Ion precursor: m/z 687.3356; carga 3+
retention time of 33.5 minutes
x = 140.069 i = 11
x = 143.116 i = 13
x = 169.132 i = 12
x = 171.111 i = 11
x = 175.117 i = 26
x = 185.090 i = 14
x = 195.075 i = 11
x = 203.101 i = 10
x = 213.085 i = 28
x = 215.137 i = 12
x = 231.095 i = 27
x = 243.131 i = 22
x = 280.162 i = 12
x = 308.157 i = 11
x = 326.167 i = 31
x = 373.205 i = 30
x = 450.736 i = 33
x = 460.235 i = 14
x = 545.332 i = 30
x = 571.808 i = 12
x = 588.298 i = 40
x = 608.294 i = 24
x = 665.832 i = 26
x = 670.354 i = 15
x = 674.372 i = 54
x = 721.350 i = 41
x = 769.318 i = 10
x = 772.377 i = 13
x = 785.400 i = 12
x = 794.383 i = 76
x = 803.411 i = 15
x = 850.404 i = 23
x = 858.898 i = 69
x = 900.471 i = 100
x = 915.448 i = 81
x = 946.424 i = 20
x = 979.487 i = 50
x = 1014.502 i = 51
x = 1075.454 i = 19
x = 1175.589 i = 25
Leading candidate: ETLEEQGMKNPEEIERK
Match probability: 99%
Mods: none
Precursor error: -2.0 ppm
Explained intensity: 67%
Cleavages seen: 10 of 16
Precursor neutral mass: 2058.985 Da
Order taken from the database: E1-T2, E5-Q6, G7-M8, I14-K17
Peak identities:
y_4	545.332
y_5	674.372
y_6	803.411
y_7	900.471
y_7++	450.736
y_8	1014.502
y_9++	571.808
y_11++	665.832
y_13++	794.383
y_14++	858.898
y_15++	915.448
b_2	231.095
y_6-H2O	785.400
y_12-NH3++	721.350
y_14-NH3++	850.404
b_2-H2O	213.085
b_3-H2O	326.167
b_7-H2O	769.318
a_2	203.101
internal TL	215.137
internal LE	243.131

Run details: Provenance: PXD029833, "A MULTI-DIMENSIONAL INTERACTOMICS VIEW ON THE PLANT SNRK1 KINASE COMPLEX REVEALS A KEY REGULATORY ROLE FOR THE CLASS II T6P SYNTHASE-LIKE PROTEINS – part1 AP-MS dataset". Sample organism: Arabidopsis thaliana. GSrhino tag affinity purification on IgG magnetic beads from total protein extracts (some with DSP cross-linking or digitonin, or TAP), on-bead or in-solution Trypsin/Lys-C digestion, label-free LC-MS/MS on LTQ Orbitrap Velos or Q Exactive. The proteins were cleaved with trypsin.